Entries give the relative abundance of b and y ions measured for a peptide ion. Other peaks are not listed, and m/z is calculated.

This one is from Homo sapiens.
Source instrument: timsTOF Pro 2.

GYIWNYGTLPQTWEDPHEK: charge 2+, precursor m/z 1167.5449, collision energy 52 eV
334.1761:799 <b3>
510.2671:548 <y4>
520.2554:387 <b4>
625.2940:696 <y5>
754.3366:64 <y6>
797.3617:780 <b6>
854.3832:477 <b7>
940.4159:541 <y7>
955.4308:374 <b8>
1041.4636:541 <y8>
1068.5149:432 <b9>
1169.5222:999 <y9>
1266.5750:380 <y10>
1293.6262:239 <b11>
1379.6591:90 <y11>
1537.7281:322 <y13>

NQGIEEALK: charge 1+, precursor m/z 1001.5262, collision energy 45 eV
243.1088:347 <b2>
460.2766:999 <y4>
589.3192:297 <y5>
671.2995:343 <b6>
702.4033:140 <y6>
742.3366:244 <b7>
759.4247:376 <y7>
855.4207:289 <b8>
887.4833:272 <y8>

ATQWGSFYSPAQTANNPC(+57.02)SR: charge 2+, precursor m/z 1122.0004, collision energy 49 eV
422.1816:896 <y3>
519.2344:999 <y4>
544.2514:698 <b5>
631.2834:655 <b6>
747.3203:612 <y6>
778.3519:749 <b7>
941.4152:612 <b8>
1118.5007:680 <y10>
1302.5856:706 <y12>

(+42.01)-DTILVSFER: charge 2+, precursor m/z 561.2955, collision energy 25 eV
259.0925:431 <b2>
304.1616:455 <y2>
372.1765:373 <b3>
485.2606:290 <b4>
637.3304:999 <y5>
750.4145:926 <y6>
863.4985:321 <y7>

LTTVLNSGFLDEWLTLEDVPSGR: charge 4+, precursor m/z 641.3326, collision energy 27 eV
215.1390:796 <b2>
316.1867:458 <b3>
415.2551:587 <b4>
487.2511:416 <y9^2+>
528.3392:296 <b5>
636.8328:999 <y11^2+>
642.3821:569 <b6>
701.3541:453 <y12^2+>
917.4545:430 <y16^2+>

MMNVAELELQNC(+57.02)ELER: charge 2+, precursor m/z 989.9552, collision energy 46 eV
377.1312:724 <b3>
417.2456:519 <y3>
476.1996:559 <b4>
547.2367:496 <b5>
706.3188:739 <y5>
789.3633:409 <b7>
820.3618:260 <y6>
918.4059:590 <b8>
948.4203:629 <y7>
1031.4900:291 <b9>
1061.5044:913 <y8>
1190.5470:999 <y9>
1303.6311:559 <y10>
1432.6737:936 <y11>
1503.7108:527 <y12>
1602.7792:700 <y13>

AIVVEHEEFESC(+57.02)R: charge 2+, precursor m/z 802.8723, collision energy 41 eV
284.1969:771 <b3>
383.2653:564 <b4>
512.3079:928 <b5>
551.2242:856 <y4>
698.2927:528 <y5>
778.4094:371 <b7>
907.4520:657 <b8>
956.3778:663 <y7>
1054.5204:849 <b9>
1093.4368:478 <y8>
1183.5630:663 <b10>
1222.4794:492 <y9>
1321.5477:999 <y10>

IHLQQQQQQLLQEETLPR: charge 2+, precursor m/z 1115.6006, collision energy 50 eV
272.1717:573 <y2>
364.2343:657 <b3>
486.3035:842 <y4>
492.2929:264 <b4>
615.3461:999 <y5>
620.3515:741 <b5>
744.3887:432 <y6>
872.4472:528 <y7>
876.4686:640 <b7>
985.5313:584 <y8>
1098.6154:696 <y9>
1226.6740:303 <y10>
1245.6698:230 <b10>
1354.7325:511 <y11>
1358.7539:298 <b11>
1486.8125:309 <b12>

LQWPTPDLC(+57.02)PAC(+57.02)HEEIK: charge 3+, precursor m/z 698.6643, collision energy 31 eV
242.1499:246 <b2>
389.2395:652 <y3>
428.2292:390 <b3>
492.2344:675 <y8^2+>
572.2497:347 <y9^2+>
626.3297:148 <b5>
655.3409:445 <y5>
686.3052:293 <y11^2+>
734.8316:589 <y12^2+>
785.3554:929 <y13^2+>
815.3716:343 <y6>
833.8818:753 <y14^2+>
838.4094:258 <b7>
886.4088:215 <y7>
926.9214:683 <y15^2+>
951.4935:312 <b8>
983.4615:999 <y8>
1143.4922:265 <y9>
1468.6559:332 <y12>

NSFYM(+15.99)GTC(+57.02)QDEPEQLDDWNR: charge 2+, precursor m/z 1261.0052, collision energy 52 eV
512.2140:351 <b4>
590.2681:468 <y4>
818.3792:874 <y6>
946.4377:999 <y7>
1544.6611:453 <y12>

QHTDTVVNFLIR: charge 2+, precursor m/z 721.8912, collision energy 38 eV
266.1248:611 <b2>
288.2030:812 <y2>
367.1725:728 <b3>
761.4669:999 <y6>
860.5353:409 <y7>
961.5829:389 <y8>
1076.6099:666 <y9>
1177.6576:611 <y10>

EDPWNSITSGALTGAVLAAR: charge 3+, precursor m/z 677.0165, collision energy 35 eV
317.1932:596 <y3>
342.1296:453 <b3>
430.2773:457 <y4>
529.3456:208 <y5>
600.3828:741 <y6>
657.4042:506 <y7>
729.2839:238 <b6>
758.4519:999 <y8>
842.3679:235 <b7>
871.5359:291 <y9>
942.5731:235 <y10>
1030.4476:251 <b9>
1086.6266:152 <y12>
1087.4691:351 <b10>
1158.5062:228 <b11>
1187.6743:294 <y13>